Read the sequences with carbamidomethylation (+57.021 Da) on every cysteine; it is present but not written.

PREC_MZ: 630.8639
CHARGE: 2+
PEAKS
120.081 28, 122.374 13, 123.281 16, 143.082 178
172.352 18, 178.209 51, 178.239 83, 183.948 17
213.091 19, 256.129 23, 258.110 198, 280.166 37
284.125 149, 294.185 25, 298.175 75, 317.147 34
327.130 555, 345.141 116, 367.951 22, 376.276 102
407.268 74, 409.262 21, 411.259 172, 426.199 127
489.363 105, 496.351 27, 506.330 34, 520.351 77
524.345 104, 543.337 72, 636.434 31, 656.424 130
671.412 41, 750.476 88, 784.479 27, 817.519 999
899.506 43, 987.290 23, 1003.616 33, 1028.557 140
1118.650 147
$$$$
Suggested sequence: [Carbamyl]-VDSVPTVILFK (confidence 0.85)
Modified residues: carbamylation on the N-terminus; Monoisotopic mass: 1259.7125 Da; Mass error: +0.6 ppm; Matched intensity: 71%; Backbone bonds with an ion: 7 of 10; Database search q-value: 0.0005; Protein match: Glutaredoxin-3 (LOC113505840, A0A7E5WW12); Location: 74-84; Species: Trichoplusia ni; Observed mass: 1259.713 Da
Fragment assignments: 294.185 y(2) | 407.268 y(3) | 520.351 y(4) | 817.519 y(7) | 409.262 y(7)^2 | 1003.616 y(9) | 1118.650 y(10) | 143.082 b(1) | 258.110 b(2) | 345.141 b(3) | 327.130 b(3)-18 | 426.199 b(4)-18 | 317.147 a(3) | 280.166 internal VPT-18 | 298.175 internal VPT | 411.259 internal PTVI | 524.345 internal PTVIL | 671.412 internal PTVILF | 120.081 F immonium

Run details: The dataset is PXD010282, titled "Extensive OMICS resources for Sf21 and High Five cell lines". Organisms in this study: Spodoptera frugiperda and Trichoplusia ni. Conditions of this sample: strain: High Five; material: cells; extract: tryptic peptides, high pH reversed-phase prefractionated; method: MaxQuant Andromeda peak list, HCD FTMS. Proteins were subjected to digestion with trypsin. The software merged each recognised isotope cluster into one peak at charge 1.